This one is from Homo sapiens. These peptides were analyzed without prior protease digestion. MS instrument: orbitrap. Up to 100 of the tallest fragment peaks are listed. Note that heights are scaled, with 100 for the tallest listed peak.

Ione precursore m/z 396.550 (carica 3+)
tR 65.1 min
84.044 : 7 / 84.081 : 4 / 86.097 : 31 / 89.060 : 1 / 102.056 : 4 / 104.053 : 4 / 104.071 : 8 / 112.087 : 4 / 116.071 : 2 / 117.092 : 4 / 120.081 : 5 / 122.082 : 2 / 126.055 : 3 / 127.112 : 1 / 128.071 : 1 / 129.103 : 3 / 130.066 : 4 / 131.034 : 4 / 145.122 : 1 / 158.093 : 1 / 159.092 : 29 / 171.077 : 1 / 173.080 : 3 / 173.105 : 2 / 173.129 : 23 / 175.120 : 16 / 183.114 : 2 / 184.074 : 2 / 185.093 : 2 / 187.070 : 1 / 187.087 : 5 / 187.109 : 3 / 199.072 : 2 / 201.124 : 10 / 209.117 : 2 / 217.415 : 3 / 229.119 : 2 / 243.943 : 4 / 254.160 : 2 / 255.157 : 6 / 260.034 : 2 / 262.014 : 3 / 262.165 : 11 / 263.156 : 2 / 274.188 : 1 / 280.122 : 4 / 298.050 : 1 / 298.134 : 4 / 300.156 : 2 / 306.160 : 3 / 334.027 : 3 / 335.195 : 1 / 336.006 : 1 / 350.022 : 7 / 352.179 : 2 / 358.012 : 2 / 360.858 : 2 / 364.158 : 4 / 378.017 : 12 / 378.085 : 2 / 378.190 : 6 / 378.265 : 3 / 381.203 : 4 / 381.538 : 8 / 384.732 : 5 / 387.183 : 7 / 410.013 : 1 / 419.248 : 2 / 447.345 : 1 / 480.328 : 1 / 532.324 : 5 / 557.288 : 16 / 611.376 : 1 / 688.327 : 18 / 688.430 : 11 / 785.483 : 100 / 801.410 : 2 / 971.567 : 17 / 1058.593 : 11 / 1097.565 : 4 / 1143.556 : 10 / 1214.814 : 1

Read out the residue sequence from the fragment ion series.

A precursor at m/z 396.550 with charge 3+ means a neutral mass of 1186.628 Da.

Reading the y ions from the C-terminus, with water plus a proton (19.018) as the start:
y1 175.120: +156.102 = R
y2 306.160: +131.040 = M
y3 419.248: +113.088 = L/I
y4 532.324: +113.076 = L/I
y5 688.430: +156.106 = R
y6 785.483: +97.053 = P
y7 971.567: +186.084 = W
y8 1058.593: +87.026 = S
From the final y ion to the full peptide (MH+): 129.04 = E

This spectrum was matched to ESWPRIIMR, which has a computed mass of 1186.628 Da. Caveat: nothing in these steps tells L from I.

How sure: 0.99
What each peak is: 175.120 y(1); 306.160 y(2); 419.248 y(3); 532.324 y(4); 688.430 y(5); 785.483 y(6); 971.567 y(7); 1058.593 y(8); 158.093 y(1)-NH3; 384.732 y(6)-NH3²⁺; 199.072 b(2)-H2O; 102.056 a(1); 254.160 int. PR; 480.328 int. PRII; 84.044 immonium E-H2O; 86.097 immonium L/I; 104.053 immonium M; 112.087 immonium R-NH3; 159.092 immonium W